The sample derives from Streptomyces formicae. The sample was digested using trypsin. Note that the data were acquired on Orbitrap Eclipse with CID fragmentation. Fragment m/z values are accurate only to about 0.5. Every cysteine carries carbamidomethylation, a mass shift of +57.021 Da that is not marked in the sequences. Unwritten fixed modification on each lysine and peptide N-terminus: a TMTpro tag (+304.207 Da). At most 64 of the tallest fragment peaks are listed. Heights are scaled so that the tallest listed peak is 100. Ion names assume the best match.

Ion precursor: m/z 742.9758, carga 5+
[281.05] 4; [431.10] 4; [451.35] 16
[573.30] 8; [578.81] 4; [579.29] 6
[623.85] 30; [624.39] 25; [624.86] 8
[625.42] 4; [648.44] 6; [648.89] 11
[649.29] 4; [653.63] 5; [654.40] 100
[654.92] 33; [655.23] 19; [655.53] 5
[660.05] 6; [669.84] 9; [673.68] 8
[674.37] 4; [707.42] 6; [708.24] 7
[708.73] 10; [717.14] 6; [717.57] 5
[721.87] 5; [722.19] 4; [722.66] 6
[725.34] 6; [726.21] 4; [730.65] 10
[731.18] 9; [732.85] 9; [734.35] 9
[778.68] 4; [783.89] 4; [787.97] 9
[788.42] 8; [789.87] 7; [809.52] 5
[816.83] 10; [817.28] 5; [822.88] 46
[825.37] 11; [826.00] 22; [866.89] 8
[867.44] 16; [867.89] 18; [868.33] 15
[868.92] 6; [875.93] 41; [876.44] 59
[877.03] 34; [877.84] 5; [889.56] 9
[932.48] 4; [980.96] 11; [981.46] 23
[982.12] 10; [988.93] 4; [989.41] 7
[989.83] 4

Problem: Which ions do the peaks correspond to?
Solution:
- y1, 451.35
- y7^2, 573.30
- y8^2, 623.85
- y14^3, 654.40
- b10^2, 708.73
- y10^2, 730.65
- y11^2, 787.97
- b4, 809.52
- b12^2, 825.37
- y12^2, 867.89
- b13^2, 876.44
- y13^2, 932.48
- y14^2, 981.46

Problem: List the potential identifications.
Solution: LYLDVGSHPEYATPECDNVTELVTHDK (firm, 99%)

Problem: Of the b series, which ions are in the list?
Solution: b4, b10, b12 and b13.